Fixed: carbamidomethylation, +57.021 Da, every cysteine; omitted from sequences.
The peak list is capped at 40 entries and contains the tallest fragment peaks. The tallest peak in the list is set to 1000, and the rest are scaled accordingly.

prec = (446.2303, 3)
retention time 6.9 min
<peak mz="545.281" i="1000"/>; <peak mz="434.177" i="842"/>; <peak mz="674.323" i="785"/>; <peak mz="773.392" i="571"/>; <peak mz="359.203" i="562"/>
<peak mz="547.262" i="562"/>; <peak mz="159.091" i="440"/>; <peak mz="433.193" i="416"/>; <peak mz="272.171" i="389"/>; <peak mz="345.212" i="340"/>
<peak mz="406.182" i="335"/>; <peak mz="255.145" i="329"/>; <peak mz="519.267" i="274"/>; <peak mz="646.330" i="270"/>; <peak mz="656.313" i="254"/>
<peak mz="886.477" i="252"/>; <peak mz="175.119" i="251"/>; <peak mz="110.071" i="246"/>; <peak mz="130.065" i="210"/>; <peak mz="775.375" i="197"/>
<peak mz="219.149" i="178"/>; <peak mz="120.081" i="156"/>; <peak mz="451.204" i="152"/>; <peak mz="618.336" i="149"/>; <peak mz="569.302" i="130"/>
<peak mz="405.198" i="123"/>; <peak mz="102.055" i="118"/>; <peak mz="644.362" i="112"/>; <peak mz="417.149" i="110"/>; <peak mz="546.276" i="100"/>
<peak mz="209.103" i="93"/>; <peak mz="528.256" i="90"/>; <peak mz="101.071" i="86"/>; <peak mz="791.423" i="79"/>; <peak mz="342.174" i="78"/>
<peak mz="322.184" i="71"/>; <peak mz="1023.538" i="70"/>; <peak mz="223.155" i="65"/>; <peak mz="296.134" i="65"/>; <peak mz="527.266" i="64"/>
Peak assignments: 175.119 (y1 +R) | 272.171 (y2 +P) | 359.203 (y3 +S) | 545.281 (y4 +W) | 674.323 (y5 +E) | 773.392 (y6 +V) | 886.477 (y7 +I) | 1023.538 (y8 +H) | 451.204 (b4) | 255.145 (y2-NH3) | 342.174 (y3-NH3) | 528.256 (y4-NH3) | 656.313 (y5-H2O) | 296.134 (b3-H2O) | 433.193 (b4-H2O) | 434.177 (b4-NH3) | 546.276 (b5-H2O) | 547.262 (b5-NH3) | 646.330 (b6-NH3) | 775.375 (b7-NH3) | 101.071 (a1) | 209.103 (internal AH) | 102.055 (E immonium) | 110.071 (H immonium) | 159.091 (W immonium)
Match: QNAHIVEWSPR
Conf.: 0.99
Theoretical neutral mass: 1335.6684 Da
Precursor error: +0.5 ppm
Share of listed intensity explained: 77%
Cleavages seen: 8 of 10
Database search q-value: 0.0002
Order taken from the database: Q1-A3

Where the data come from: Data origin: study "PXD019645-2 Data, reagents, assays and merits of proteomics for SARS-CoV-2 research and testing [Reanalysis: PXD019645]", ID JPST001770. Protein digestion was performed with trypsin. Instrument for these spectra: Orbitrap Fusion Lumos.